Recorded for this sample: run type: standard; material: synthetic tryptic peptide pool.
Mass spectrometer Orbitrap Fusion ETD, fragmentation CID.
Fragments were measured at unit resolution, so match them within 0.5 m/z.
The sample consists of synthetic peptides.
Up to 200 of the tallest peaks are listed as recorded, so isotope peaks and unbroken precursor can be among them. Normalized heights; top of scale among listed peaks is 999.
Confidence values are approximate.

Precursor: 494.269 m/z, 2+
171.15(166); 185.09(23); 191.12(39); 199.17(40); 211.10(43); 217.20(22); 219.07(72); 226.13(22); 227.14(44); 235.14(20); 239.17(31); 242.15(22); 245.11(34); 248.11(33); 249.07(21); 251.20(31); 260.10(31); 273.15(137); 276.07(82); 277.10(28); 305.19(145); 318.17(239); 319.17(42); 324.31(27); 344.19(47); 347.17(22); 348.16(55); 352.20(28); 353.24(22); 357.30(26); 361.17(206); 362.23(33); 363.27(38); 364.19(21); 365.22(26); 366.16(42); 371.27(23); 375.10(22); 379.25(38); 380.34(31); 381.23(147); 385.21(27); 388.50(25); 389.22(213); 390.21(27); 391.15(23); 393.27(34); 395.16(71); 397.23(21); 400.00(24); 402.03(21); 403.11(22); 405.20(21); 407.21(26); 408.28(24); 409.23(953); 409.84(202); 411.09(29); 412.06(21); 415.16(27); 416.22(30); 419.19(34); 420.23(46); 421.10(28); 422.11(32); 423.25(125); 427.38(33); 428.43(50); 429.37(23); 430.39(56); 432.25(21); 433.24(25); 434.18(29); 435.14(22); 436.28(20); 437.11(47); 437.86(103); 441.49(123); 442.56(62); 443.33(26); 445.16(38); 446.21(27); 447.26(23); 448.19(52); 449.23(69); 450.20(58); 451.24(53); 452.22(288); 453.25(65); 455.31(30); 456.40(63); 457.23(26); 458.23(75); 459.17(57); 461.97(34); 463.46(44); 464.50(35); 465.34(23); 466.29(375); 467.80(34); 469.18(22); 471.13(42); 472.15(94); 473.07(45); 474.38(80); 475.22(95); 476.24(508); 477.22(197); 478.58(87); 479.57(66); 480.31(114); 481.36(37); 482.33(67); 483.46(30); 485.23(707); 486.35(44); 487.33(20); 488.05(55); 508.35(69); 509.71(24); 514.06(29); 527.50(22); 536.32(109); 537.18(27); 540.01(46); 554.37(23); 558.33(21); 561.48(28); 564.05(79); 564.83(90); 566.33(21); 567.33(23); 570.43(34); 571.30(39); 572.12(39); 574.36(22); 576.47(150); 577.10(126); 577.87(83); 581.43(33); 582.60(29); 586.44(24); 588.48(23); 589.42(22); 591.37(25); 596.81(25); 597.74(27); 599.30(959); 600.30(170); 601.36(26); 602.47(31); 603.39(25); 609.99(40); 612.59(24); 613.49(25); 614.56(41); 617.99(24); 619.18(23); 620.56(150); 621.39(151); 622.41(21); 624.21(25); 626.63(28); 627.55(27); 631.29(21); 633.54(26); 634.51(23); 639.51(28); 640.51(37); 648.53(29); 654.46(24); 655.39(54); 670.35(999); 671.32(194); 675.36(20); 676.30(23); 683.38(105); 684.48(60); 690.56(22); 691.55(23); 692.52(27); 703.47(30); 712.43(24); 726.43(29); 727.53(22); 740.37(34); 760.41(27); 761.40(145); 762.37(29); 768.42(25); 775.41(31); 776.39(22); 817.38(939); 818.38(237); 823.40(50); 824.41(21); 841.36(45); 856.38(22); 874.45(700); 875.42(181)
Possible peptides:
#1 LGFAFFGTK: very high
PTMs: none
Formula: C50H70N10O11
Calculated mass: 986.5226 Da
Intensity explained: 47%
Cleavages seen: 7 of 8
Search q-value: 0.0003
Specificity: one end was not made by the enzyme
Order taken from the database: T8-K9
Ion assignments:
670.35	y6
599.30	y5
409.23	y7²⁺
817.38	y7
485.23	p-H2O²⁺
874.45	y8
452.22	y4
318.17	b3
818.38	y7 13C
389.22	b4
671.32	y6 13C
875.42	y8 13C
600.30	y5 13C
171.15	b2
305.19	y3
536.32	b5
683.38	b6
437.86	y8²⁺
453.25	y4 13C
684.48	b6 13C
740.37	b7
248.11	y2
390.21	b4 13C
537.18	b5 13C